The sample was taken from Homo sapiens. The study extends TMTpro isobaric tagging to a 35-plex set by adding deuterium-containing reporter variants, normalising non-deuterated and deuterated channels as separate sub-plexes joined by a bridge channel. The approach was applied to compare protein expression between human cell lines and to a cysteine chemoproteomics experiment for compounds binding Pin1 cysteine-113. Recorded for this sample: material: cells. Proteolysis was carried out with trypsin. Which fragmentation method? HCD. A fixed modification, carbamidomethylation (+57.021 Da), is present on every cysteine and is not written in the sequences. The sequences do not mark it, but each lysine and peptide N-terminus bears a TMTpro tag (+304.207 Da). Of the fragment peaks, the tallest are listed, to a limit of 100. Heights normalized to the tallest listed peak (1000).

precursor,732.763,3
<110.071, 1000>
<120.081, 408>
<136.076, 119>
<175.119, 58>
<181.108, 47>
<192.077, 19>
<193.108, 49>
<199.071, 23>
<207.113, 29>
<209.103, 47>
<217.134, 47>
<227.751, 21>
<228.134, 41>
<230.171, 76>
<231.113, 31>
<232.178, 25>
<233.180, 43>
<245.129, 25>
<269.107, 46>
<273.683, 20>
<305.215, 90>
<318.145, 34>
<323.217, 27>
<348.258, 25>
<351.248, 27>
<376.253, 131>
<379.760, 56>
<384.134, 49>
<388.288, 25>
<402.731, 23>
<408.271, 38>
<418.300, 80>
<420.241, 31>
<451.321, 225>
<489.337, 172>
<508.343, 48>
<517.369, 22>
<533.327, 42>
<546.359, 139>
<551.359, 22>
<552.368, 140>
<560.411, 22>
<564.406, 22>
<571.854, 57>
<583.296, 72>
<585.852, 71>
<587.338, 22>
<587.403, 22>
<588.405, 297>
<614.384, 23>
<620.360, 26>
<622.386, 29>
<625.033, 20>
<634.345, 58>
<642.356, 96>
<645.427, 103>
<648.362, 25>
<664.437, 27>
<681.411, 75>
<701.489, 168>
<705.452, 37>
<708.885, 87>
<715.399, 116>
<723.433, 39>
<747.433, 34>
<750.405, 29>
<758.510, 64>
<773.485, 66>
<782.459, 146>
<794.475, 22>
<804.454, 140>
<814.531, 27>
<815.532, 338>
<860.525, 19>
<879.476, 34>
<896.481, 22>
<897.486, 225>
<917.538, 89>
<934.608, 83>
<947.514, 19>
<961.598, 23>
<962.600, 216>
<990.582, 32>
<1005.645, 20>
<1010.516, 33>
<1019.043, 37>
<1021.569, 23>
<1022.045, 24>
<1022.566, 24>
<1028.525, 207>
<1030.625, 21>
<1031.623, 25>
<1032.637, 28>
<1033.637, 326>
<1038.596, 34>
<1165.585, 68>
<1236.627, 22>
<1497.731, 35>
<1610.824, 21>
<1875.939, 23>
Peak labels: Imm-F 120.081 | intact tag 305.215 | y1 451.321 | y2 508.343 | y3 622.386 | b3 634.345 | y4 723.433 | b4 747.433 | y5 794.475 | b5 804.454 | b6 917.538 | y7-NH3 1021.569 | y7-NH3 iso1 1022.566 | b7 1030.625 | b7 iso1 1031.623 | y7 1038.596
Candidate: NQSIGLIQPFATNGK (99%)
Theoretical neutral mass: 2195.2559 Da; Taxon: Homo sapiens; Measured neutral mass: 2195.267 Da; Residues whose order the peaks leave open: N1-S3, P9-F10